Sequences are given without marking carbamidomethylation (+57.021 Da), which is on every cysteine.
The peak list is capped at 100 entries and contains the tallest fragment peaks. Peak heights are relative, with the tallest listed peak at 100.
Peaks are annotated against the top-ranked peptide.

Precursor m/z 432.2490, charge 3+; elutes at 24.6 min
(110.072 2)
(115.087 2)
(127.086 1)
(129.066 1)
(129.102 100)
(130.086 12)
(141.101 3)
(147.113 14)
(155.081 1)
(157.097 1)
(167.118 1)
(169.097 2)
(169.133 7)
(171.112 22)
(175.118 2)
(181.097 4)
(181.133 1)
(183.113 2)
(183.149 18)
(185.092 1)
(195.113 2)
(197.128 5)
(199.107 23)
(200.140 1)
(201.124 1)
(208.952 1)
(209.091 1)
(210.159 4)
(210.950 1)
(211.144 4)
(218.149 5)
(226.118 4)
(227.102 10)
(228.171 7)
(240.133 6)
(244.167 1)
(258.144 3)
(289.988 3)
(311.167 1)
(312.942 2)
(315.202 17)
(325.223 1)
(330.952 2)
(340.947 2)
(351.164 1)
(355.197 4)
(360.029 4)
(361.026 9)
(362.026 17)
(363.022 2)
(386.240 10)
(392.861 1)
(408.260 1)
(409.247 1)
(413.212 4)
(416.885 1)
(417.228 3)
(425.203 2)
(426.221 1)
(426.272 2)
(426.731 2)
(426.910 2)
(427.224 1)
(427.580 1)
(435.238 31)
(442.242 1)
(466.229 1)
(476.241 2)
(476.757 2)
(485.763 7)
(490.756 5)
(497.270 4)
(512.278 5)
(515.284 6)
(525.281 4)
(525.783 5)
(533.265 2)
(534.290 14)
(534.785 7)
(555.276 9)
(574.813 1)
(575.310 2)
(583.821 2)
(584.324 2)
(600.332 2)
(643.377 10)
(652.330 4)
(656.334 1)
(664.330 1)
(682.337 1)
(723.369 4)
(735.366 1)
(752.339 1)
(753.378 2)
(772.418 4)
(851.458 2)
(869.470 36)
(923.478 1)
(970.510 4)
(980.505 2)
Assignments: y1 (147.113), y2 (218.149), y3 (315.202), y4 (386.240), y5 (515.284), y5++ (258.144), y6 (643.377), y7 (772.418), y8 (869.470), y8++ (435.238), y9 (970.510), y9++ (485.763), y10++ (534.290), y11++ (583.821), b2 (228.171), b3 (325.223), b4 (426.272), b11++ (574.813), y1-H2O (129.102), y1-NH3 (130.086), y2-H2O (200.140), y2-NH3 (201.124), y5-H2O (497.270), y8-H2O (851.458), y8-NH3++ (426.731), y9-H2O++ (476.757), y10-H2O++ (525.281), y11-NH3++ (575.310), b2-H2O (210.159), b2-NH3 (211.144), b4-H2O (408.260), b4-NH3 (409.247), internal APA (240.133), internal PEK (355.197), internal PTPE (425.203), internal PEKEA (555.276), internal PEKEAP (652.330), internal PTPEKE (682.337), y10-H2O++ isotope (525.783), y11++ isotope (584.324)
First choice: KVPTPEKEAPAK (confident, 99%)
Modified residues: none; Calculated monoisotopic mass: 1293.7293 Da; Intensity explained: 61%; Observed mass: 1293.725 Da; Residues the ladder does not order: none

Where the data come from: The sample comes from Homo sapiens. enzyme=trypsin. Fragmentation mode: HCD.